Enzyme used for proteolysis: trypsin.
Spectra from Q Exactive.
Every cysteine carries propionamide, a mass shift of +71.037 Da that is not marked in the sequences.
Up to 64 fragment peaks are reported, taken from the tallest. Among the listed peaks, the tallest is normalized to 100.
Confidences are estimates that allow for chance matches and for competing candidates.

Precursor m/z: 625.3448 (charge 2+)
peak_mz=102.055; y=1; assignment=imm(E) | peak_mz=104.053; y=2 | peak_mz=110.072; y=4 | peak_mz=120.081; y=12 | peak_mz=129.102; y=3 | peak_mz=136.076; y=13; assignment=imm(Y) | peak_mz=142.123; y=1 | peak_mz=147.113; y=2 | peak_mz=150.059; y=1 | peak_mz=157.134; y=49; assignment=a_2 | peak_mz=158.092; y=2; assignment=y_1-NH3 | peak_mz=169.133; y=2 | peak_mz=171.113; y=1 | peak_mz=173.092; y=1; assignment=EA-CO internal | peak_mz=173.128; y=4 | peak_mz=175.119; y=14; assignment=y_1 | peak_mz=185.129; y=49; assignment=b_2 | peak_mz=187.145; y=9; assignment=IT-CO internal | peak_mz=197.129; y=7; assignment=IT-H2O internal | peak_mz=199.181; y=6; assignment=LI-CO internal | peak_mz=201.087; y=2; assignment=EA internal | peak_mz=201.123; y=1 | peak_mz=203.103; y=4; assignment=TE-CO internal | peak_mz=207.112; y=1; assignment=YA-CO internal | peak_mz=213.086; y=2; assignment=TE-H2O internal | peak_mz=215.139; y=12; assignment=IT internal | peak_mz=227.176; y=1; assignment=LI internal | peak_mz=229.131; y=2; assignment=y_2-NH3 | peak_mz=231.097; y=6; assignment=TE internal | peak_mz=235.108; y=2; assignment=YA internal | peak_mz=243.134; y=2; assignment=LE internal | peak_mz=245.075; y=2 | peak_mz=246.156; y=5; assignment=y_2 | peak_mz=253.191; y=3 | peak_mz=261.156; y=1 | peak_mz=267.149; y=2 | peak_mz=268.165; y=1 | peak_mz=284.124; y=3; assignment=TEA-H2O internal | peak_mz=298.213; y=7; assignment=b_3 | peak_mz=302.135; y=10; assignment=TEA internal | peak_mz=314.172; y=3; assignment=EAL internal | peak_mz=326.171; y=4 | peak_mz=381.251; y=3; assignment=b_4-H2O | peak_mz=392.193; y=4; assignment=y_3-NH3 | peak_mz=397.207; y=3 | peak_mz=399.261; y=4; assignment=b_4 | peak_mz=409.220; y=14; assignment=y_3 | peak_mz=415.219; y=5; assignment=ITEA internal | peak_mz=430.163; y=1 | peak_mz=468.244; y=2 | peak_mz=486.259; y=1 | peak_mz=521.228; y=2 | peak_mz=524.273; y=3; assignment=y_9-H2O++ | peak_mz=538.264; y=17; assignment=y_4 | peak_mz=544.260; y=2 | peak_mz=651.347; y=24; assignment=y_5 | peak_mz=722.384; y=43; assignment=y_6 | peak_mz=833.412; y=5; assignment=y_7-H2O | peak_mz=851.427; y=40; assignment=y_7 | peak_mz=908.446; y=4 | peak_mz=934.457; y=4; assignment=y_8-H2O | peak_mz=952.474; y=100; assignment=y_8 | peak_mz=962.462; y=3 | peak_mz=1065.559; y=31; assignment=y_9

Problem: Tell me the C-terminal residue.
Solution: Residue: arginine (R).

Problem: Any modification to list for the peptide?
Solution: No reportable modification.

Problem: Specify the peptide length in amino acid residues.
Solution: Its length is 11 residues.

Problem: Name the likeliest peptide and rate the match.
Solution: ALITEALEYAR, 0.99

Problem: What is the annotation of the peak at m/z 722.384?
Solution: That's y_6 at m/z 722.384, in other words the last 6 residues (ALEYAR), charge 1+.